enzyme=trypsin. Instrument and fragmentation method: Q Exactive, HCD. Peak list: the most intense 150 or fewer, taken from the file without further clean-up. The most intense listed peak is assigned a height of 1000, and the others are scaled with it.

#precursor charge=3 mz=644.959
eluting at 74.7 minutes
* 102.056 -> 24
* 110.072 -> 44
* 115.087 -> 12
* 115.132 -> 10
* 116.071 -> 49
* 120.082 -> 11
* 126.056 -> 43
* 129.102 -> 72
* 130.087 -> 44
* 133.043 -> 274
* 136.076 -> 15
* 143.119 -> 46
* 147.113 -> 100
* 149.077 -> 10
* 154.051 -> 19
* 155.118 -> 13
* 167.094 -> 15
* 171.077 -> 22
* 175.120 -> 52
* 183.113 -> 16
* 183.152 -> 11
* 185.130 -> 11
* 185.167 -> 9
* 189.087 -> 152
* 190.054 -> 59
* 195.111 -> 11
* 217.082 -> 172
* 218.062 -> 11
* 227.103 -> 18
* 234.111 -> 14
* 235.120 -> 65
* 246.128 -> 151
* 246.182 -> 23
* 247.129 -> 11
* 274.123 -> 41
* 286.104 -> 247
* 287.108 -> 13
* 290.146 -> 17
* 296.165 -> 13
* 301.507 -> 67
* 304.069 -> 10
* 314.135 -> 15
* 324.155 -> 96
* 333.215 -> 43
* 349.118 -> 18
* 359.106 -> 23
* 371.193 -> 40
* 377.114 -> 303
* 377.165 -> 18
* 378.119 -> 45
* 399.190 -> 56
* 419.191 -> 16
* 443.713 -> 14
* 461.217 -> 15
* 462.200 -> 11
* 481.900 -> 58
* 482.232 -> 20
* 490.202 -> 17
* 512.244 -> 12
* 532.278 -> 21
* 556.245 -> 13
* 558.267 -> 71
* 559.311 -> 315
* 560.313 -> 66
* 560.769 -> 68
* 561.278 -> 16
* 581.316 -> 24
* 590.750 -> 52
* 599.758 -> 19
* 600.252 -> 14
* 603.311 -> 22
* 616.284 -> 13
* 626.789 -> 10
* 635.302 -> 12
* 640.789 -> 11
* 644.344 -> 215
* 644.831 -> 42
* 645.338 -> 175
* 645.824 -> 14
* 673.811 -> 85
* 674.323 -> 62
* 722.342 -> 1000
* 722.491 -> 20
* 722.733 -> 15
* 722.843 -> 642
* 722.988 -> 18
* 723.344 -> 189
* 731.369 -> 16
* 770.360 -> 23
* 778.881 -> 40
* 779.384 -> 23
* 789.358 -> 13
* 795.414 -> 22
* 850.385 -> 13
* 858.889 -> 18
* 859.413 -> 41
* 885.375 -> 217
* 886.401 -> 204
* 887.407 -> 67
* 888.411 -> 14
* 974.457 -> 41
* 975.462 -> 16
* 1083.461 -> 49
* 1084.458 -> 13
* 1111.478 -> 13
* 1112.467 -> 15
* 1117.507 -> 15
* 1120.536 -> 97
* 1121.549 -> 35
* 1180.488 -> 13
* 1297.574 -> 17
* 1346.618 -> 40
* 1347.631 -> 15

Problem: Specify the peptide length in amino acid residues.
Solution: Residues: 17.

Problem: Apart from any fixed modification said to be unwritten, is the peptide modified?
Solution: Yep: carbamidomethylation on C3.

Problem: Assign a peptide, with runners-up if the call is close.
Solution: SEC(cam)LPPEPHPDDPESVK
Assignment confidence: near certain

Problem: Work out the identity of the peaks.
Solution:
mz,ion
102.06,imm E
110.07,imm H
129.10,y1-18
130.09,y1-17
133.04,imm C(cam)
147.11,y1
189.09,a2
195.11,internal-PP
217.08,b2
227.10,internal-PE
235.12,internal-PH
246.13,internal-C(cam)L-28
246.18,y2
247.13,internal-C(cam)L-28 isotope
274.12,internal-C(cam)L
314.14,internal-PES
324.16,internal-PPE
333.22,y3
349.12,a3
359.11,b3-18
377.11,b3
378.12,b3 isotope
443.71,y8^2+
461.22,internal-PEPH
462.20,a4
490.20,b4
512.24,y9^2+
558.27,internal-PPEPH
559.31,y5
560.31,y5 isotope
560.77,y10^2+
616.28,y11-18^2+
673.81,y12^2+
722.34,y13^2+
722.84,y13^2+ isotope
723.34,y13^2+ 2nd isotope
770.36,y14-17^2+
778.88,y14^2+
779.38,y14^2+ isotope
789.36,y7
850.39,y15-17^2+
858.89,y15^2+
886.40,y8
887.41,y8 isotope
888.41,y8 2nd isotope
1120.54,y10
1121.55,y10 isotope
1346.62,y12
1347.63,y12 isotope

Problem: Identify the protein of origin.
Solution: Fas associated factor family member 2 (FAF2, A0A8V0YCZ4, Gallus gallus), residues 321 to 337.

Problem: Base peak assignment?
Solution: m/z 722.342 is y13^2+: the last 13 residues (PPEPHPDDPESVK), charge 2+.